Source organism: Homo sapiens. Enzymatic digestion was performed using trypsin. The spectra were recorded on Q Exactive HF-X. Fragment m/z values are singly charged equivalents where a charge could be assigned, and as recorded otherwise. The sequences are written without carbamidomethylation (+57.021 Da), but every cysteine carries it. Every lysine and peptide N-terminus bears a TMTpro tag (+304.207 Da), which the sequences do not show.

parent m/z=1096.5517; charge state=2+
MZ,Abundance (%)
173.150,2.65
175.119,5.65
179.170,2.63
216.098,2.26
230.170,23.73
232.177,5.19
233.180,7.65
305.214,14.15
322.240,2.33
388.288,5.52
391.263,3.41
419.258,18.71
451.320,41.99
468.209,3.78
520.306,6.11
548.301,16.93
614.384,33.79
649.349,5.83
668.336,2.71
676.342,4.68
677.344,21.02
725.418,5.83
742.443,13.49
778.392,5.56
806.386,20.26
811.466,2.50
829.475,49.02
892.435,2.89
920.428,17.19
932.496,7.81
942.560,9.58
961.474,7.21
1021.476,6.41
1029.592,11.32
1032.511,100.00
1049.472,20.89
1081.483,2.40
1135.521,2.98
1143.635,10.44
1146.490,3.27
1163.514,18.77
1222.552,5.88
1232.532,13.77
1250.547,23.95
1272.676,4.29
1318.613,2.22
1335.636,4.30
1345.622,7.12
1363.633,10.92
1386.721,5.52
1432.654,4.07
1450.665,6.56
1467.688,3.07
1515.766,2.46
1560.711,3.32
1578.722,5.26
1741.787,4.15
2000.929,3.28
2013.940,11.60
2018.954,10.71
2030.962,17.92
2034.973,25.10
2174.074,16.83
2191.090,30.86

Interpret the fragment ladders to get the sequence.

The precursor's neutral mass is 2191.089 Da, given m/z 1096.5517 and charge 2+.

y series, read from the C-terminus, beginning at water plus a proton (19.018):
y1 451.320: +432.302 = K(+304.21)
y2 614.384: +163.064 = Y
y3 742.443: +128.059 = Q
y4 829.475: +87.032 = S
y5 942.560: +113.085 = L/I
y6 1029.592: +87.032 = S
y7 1143.635: +114.043 = N
y8 1272.676: +129.041 = E
y9 1386.721: +114.045 = N
y10 1515.766: +129.045 = E
The last y ion falls 676.33 short of MH+, which corresponds to a gap of unknown composition

The b-ion series, read from the N-terminus, with a start of 1.007 (one proton):
b1 419.258: +418.251 = N with the terminal +304.21
b2 548.301: +129.043 = E
b3 677.344: +129.043 = E
b4 806.386: +129.042 = E
b5 920.428: +114.042 = N
b6 1049.472: +129.044 = E
b7 1163.514: +114.042 = N
b8 1250.547: +87.033 = S
b9 1363.633: +113.086 = L/I
b10 1450.665: +87.032 = S
b11 1578.722: +128.057 = Q
b12 1741.787: +163.065 = Y
Difference between MH+ less water and the last b ion: 432.30 = K(+304.21)

Assigned peptide NEEENENSISQYK, theoretical mass 2191.089 Da. The mass differences alone cannot distinguish L from I.

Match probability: 0.99
Annotation: {"internal SQ": 216.098, "tag ion": 305.214, "a_1": 391.263, "b_1": 419.258, "y_1": 451.320, "a_2": 520.306, "b_2": 548.301, "y_2": 614.384, "a_3": 649.349, "b_3": 677.344, "y_3-NH3": 725.418, "y_3": 742.443, "a_4": 778.392, "b_4": 806.386, "y_4-H2O": 811.466, "y_4": 829.475, "a_5": 892.435, "b_5": 920.428, "y_5": 942.560, "a_6": 1021.476, "y_6": 1029.592, "b_6": 1049.472, "a_7": 1135.521, "y_7": 1143.635, "b_7-NH3": 1146.490, "b_7": 1163.514, "a_8": 1222.552, "b_8-H2O": 1232.532, "b_8": 1250.547, "y_8": 1272.676, "a_9": 1335.636, "b_9-H2O": 1345.622, "b_9": 1363.633, "y_9": 1386.721, "b_10-H2O": 1432.654, "b_10": 1450.665, "y_10": 1515.766, "b_11-H2O": 1560.711, "b_11": 1578.722, "b_12": 1741.787}